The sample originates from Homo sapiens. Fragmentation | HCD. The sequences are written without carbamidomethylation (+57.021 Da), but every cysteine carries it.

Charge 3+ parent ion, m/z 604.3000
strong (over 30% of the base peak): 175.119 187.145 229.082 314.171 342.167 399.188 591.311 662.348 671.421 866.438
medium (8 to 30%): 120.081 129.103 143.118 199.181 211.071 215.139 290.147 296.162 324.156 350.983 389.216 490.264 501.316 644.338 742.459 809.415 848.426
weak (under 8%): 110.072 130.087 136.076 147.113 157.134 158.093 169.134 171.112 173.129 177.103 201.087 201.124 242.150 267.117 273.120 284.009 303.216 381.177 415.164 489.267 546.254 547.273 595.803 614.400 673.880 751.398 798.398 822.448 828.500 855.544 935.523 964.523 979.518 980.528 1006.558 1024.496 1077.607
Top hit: NCTQKEAIGFATTVDR, probability 0.98
Chemical formula: C75H123N23O27S | Theoretical neutral mass: 1809.8679 Da | Share of listed intensity explained: 50% | Backbone bonds with an ion: 9 of 15 | Neutral mass: 1809.878 Da | Residues whose order the peaks leave open: N1-A7
Marked peaks:
- imm(F), 120.081
- internal IG-28, 143.118
- y1-17, 158.093
- internal IG, 171.112
- internal TV-28, 173.129
- y1, 175.119
- internal EA, 201.087
- internal TV, 201.124
- internal AIG, 242.150
- y2-17, 273.120
- y2, 290.147
- y5^2+, 296.162
- internal EAI, 314.171
- y3, 389.216
- y4, 490.264
- y5, 591.311
- y6-18, 644.338
- y6, 662.348
- y7, 809.415
- y8-18, 848.426
- y8, 866.438
- y9, 979.518
- y9 isotope, 980.528